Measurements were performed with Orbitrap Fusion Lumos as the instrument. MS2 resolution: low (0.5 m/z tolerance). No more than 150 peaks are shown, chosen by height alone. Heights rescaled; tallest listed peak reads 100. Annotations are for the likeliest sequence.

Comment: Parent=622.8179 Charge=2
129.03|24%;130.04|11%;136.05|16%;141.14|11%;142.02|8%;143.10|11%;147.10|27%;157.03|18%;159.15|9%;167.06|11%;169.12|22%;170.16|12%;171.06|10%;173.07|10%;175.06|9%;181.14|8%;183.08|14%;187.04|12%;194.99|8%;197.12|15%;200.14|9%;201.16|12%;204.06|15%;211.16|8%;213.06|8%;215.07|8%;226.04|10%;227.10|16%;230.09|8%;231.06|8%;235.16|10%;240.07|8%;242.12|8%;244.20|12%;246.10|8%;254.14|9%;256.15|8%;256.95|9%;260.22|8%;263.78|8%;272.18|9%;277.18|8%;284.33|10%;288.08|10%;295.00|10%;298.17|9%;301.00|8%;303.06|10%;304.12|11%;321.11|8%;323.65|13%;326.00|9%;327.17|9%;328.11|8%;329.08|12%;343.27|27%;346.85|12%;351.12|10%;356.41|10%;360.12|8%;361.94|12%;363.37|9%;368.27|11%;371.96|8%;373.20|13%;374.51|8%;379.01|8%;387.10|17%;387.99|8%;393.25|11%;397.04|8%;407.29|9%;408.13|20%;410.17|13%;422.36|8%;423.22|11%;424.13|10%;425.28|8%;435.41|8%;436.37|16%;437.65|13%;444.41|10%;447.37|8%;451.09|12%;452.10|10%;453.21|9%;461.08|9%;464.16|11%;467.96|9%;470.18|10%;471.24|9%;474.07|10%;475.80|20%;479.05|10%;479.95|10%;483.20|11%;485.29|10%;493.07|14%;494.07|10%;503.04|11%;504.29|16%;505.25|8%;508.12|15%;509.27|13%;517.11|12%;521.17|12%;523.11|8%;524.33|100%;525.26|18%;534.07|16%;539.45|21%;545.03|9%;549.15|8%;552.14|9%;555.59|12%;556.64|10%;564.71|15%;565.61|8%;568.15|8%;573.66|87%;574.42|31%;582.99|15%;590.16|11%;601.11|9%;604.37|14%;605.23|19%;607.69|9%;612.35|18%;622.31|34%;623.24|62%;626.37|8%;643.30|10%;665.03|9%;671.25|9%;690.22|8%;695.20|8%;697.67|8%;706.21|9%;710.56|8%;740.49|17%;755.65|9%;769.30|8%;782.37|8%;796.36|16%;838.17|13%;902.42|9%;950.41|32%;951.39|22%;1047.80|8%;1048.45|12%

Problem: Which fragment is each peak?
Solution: 147.10 y1 | 246.10 y2 | 343.27 y3 | 1048.45 y10 | 197.12 b2 | 407.29 b4 | 902.42 b9 | 483.20 y5-H3PO4 | 950.41 y10-H3PO4 | 1047.80 y11-H3PO4 | 524.33 y11-H3PO4 2+ | 504.29 b5-H2O | 169.12 a2 | 573.66 parent-H3PO4 2+

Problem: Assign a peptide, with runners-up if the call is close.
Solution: VPPIDAAAS(+79.97)PVK
ID confidence: very high

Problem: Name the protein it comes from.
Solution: E3 ubiquitin-protein ligase RNF213 (Rnf213, E9Q555), residues 244 to 255.

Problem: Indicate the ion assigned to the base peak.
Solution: What appears at m/z 524.33 is y11-H3PO4 2+, namely the last 11 residues (PPIDAAASPVK), charge 2+ after loss of phosphoric acid.

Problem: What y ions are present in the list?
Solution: y1, y2, y3 and y10.

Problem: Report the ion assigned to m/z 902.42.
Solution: m/z 902.42 corresponds to b9, i.e. the first 9 residues (VPPIDAAAS), charge 1+.